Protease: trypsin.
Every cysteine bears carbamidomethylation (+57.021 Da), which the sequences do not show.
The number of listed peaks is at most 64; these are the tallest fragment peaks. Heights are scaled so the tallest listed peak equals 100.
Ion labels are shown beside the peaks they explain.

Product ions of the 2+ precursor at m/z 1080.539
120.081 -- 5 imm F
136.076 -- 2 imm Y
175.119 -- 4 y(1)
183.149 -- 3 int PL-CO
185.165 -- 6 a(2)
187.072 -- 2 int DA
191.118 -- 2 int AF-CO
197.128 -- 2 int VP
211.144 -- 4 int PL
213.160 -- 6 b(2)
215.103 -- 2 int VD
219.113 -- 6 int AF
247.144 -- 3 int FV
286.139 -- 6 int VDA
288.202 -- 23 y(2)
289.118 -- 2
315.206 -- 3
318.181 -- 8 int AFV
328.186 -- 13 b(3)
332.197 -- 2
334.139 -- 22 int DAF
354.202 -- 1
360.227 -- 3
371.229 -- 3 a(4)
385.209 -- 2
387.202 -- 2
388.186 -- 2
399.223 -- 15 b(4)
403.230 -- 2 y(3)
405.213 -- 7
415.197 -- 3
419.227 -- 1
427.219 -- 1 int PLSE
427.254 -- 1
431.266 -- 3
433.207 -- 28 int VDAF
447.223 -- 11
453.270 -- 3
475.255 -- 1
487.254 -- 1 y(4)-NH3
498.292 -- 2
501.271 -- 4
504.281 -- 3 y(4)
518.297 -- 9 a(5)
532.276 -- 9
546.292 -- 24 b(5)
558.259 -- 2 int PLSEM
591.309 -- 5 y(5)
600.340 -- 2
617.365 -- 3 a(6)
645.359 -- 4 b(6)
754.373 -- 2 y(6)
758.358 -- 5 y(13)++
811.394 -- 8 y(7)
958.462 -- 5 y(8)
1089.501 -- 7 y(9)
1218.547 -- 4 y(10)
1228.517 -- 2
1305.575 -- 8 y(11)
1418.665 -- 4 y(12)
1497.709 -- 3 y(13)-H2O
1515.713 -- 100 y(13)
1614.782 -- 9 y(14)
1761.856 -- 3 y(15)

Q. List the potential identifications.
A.
1. IVDAFVPLSEMFGYSTDLR - 85%

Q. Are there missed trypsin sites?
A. None.

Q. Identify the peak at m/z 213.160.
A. For m/z 213.160, the assignment is b(2): the first 2 residues (IV), charge 1+.